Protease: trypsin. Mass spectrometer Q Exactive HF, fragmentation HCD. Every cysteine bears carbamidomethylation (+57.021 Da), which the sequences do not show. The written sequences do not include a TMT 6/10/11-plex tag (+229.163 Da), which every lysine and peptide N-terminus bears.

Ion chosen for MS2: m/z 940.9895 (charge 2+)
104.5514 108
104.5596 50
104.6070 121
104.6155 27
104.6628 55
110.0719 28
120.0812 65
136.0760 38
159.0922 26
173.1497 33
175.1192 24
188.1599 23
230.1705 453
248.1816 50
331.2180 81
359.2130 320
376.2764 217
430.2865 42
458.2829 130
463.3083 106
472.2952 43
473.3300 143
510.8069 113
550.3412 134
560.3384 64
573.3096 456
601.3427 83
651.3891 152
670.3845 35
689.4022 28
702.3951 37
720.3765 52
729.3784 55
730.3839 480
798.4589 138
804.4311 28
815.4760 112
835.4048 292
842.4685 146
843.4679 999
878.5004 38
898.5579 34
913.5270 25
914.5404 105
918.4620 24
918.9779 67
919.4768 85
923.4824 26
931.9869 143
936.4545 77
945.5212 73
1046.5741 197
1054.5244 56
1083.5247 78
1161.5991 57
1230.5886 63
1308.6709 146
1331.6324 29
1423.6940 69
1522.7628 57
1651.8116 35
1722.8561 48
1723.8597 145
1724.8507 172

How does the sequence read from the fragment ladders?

The 2+ precursor ion, m/z 940.9895, has neutral mass 1879.964 Da.

The y series goes from the C-terminus, and its starting value is water plus a proton (19.018):
y1 376.2764: +357.2586 = K(+229.16)
y2 463.3083: +87.0319 = S
y3 550.3412: +87.0329 = S
y4 651.3891: +101.0479 = T
y5 798.4589: +147.0698 = F
y6 945.5212: +147.0623 = F
y7 1046.5741: +101.0529 = T
y8 1161.5991: +115.0250 = D
y9 1308.6709: +147.0718 = F
y10 1423.6940: +115.0231 = D
y11 1522.7628: +99.0688 = V
From the final y ion to the full peptide (MH+): 358.21 = E with the terminal +229.16

b-ion series, N-terminus onward, starting at 1.007 (a proton):
b1 359.2130: +358.2057 = E with the terminal +229.16
b2 458.2829: +99.0699 = V
b3 573.3096: +115.0267 = D
b4 720.3765: +147.0669 = F
b5 835.4048: +115.0283 = D
b6 936.4545: +101.0497 = T
b7 1083.5247: +147.0702 = F
b8 1230.5886: +147.0639 = F
b9 1331.6324: +101.0438 = T
Delta (MH+ - H2O - last b): 531.33 = an unread stretch

So the match is EVDFDTFFTSSK, and its mass works out to 1879.961 Da.

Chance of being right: 99%
Explained peaks: 573.3096 -> b3; 230.1705 -> cleaved tag; 359.2130 -> b1; 835.4048 -> b5; 376.2764 -> y1; 1046.5741 -> y7; 651.3891 -> y4; 1308.6709 -> y9; 931.9869 -> precursor-H2O^2; 798.4589 -> y5; 550.3412 -> y3; 458.2829 -> b2; 463.3083 -> y2; 331.2180 -> a1; 1083.5247 -> b7; 936.4545 -> b6; 945.5212 -> y6; 1423.6940 -> y10; 120.0812 -> imm(F); 1230.5886 -> b8; 1522.7628 -> y11; 1161.5991 -> y8; 720.3765 -> b4; 430.2865 -> a2; 1331.6324 -> b9